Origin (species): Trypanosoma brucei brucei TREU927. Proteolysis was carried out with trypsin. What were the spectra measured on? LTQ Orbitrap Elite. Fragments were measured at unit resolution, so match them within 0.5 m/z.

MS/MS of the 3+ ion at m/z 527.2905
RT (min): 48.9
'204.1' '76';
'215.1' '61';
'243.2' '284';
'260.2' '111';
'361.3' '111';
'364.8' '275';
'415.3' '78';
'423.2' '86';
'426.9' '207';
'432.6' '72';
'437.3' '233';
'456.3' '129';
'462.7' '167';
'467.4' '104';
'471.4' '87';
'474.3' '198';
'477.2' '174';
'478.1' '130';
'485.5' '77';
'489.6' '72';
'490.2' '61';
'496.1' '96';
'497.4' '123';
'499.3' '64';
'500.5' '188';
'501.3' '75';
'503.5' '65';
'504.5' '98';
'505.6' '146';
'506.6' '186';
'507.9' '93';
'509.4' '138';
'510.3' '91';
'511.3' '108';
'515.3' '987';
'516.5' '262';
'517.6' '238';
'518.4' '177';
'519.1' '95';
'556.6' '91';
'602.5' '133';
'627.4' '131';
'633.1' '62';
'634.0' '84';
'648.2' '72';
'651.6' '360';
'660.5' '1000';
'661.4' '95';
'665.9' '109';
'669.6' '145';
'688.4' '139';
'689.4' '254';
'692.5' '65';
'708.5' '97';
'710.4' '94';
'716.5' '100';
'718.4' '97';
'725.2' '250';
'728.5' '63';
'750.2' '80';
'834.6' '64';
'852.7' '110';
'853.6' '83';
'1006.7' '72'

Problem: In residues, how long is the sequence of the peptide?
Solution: Residues: 14.

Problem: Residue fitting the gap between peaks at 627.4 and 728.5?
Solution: Observed difference: 101.1. Matching residue: threonine (T). Residue mass: 101.0.

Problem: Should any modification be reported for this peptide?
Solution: No reportable modification.

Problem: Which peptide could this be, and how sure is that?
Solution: LEELAATYSQLTLK [very strong, 99%]

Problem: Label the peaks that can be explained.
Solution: 260.2 = y2 | 361.3 = y3 | 474.3 = y4 | 602.5 = y5 | 689.4 = y6 | 426.9 = y7^2 | 669.6 = y12^2 | 243.2 = b2 | 485.5 = b4 | 627.4 = b6 | 728.5 = b7 | 364.8 = b7^2 | 834.6 = y7-18 | 1006.7 = y9-18 | 710.4 = b7-18 | 437.3 = b8-18^2 | 708.5 = b13-18^2 | 215.1 = a2 | 660.5 = y12-18^2 or b12^2

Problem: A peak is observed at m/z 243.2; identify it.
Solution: That's b2 at m/z 243.2, in other words the first 2 residues (LE), charge 1+.

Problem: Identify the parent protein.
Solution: 60S ribosomal protein-like (Tb07.26A24.780, Q57X71), residues 30 to 43.

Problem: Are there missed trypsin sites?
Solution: No.

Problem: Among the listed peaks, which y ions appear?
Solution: y2, y3, y4, y5, y6, y7 and y12.